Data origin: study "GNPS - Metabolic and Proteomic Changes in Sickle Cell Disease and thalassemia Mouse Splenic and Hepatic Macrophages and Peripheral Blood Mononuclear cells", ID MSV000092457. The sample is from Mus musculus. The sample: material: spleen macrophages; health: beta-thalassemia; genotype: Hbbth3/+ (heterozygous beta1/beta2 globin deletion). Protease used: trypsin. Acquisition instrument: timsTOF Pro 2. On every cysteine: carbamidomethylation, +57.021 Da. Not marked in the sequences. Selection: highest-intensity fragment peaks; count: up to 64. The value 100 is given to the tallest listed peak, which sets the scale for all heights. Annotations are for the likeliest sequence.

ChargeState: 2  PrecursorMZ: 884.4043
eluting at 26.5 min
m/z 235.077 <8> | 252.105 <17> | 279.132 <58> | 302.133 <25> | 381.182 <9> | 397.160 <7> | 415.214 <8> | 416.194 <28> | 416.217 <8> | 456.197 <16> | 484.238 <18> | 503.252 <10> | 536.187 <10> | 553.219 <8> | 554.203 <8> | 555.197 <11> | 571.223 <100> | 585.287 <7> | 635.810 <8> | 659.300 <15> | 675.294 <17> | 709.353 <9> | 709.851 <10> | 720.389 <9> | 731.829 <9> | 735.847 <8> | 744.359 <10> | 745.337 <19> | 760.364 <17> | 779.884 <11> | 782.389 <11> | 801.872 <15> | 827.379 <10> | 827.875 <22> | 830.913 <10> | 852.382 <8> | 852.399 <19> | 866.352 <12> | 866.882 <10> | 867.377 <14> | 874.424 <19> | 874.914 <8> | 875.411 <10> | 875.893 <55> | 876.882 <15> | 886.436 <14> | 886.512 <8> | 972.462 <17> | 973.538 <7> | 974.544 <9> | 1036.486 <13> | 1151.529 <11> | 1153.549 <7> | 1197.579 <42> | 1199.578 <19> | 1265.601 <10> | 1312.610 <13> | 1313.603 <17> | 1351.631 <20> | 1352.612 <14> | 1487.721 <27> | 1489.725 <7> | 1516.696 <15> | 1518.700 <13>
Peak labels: 279.132 y(2) | 416.194 y(3) | 675.294 y(5) | 972.462 y(8) | 1197.579 y(10) | 1312.610 y(11) | 1516.696 y(13) | 827.379 y(14) 2+ | 252.105 b(2) | 456.197 b(4) | 571.223 b(5) | 1352.612 b(12) | 745.337 b(13) 2+ | 801.872 b(14) 2+ | 553.219 b(5)-H2O | 554.203 b(5)-NH3 | 866.352 b(8)-NH3 | 852.399 precursor-CH4SO 2+ | 875.411 precursor-H2O 2+ | 875.893 precursor-NH3 2+ | 720.389 internal PLCVHI | 1313.603 y(11) iso1
Peptide call: NHGFDPQSPLCVHIM[Oxidation]
Posterior probability: 99%
Lower-ranked matches: nothing close
Precursor error: +4.1 ppm; Bond coverage: 9 of 14; Source protein: Protein CREG1 (Creg1, O88668); Organism: Mus musculus; Cleavage: one end was not made by the enzyme; Residues whose order the peaks leave open: G3-F4, P6-Q7, S8-L10, C11-V12